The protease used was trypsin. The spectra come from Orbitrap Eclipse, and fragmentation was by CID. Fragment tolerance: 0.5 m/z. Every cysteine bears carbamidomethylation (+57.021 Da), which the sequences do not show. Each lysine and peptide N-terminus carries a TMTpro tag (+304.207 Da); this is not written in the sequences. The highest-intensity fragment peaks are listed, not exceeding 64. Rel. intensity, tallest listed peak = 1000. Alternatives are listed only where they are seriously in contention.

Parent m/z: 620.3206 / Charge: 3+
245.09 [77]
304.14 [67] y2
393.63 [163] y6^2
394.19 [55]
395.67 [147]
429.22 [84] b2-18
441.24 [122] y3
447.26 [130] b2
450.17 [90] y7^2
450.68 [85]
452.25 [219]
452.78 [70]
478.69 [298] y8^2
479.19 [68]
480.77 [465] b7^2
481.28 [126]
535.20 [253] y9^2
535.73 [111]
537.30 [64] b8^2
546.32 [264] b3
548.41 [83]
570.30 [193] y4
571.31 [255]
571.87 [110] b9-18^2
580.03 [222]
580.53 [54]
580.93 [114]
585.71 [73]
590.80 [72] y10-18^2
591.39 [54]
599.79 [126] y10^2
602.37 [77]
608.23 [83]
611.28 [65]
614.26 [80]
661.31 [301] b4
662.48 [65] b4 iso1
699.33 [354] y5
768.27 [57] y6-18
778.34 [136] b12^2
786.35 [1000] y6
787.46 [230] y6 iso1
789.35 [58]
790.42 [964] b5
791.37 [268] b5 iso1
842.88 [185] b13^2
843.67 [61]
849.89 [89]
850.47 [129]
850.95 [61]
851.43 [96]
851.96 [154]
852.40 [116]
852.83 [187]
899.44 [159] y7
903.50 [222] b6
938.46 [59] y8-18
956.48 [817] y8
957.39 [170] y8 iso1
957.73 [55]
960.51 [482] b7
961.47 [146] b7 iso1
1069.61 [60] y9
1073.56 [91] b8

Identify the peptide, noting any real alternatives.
{"AAVDELGLSEEHER": 0.99}

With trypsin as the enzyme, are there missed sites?
Missed cleavages: none.

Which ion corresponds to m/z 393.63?
It is y6^2 at m/z 393.63: the last 6 residues (SEEHER), charge 2+.

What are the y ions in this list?
y2, y3, y4, y5, y6, y7, y8, y9 and y10.

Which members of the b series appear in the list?
b2, b3, b4, b5, b6, b7, b8, b12 and b13.